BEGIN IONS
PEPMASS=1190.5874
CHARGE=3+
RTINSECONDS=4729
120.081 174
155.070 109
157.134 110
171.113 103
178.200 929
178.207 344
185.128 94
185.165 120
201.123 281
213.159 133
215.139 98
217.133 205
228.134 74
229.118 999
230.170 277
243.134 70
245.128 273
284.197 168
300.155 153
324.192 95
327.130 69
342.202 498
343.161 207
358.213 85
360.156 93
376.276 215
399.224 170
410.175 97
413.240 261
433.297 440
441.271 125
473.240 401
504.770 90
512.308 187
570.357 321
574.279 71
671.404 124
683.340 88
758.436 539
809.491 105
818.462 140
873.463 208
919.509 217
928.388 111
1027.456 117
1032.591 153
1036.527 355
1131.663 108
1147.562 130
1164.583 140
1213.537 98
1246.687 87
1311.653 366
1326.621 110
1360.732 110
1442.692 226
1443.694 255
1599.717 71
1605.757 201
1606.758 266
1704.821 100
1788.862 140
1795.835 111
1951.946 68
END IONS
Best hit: (+229.16)-VLNFDTLVDNISVDPVTGDLWVGC(+57.02)HPNGMR
P(correct): 0.90
Modifications: a TMT 6/10/11-plex tag on the N-terminus and carbamidomethylation on C24
Mass error: -6.8 ppm
Matched intensity: 15%
Cleavages seen: 13 of 29
Order not shown by the fragments: V1-D5, I11-D14, P15-V16, T17-D19, G23-H25, P26-R30
Fragment ions: 230.170 tag ion, 919.509 b6+, 120.081 imm F, 1032.591 b7+, 818.462 b5+, 1027.456 y9+, 928.388 y8+, 1795.835 y16+, 1360.732 b10+, 1326.621 y11+, 1131.663 b8+, 1213.537 y10+, 1246.687 b9+, 1599.717 y14+, 574.279 y5+

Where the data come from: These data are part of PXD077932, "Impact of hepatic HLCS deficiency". Species of origin: Mus musculus. Conditions of this sample: run type: fraction series; material: liver; genotype: Hlcs floxed; time: 24 h fasted; tmt mix: eGFP-injected control and iCre-injected Hlcs liver knockout; fraction: 8. Digestion: trypsin. How were the spectra acquired? On Orbitrap Fusion Lumos, using HCD.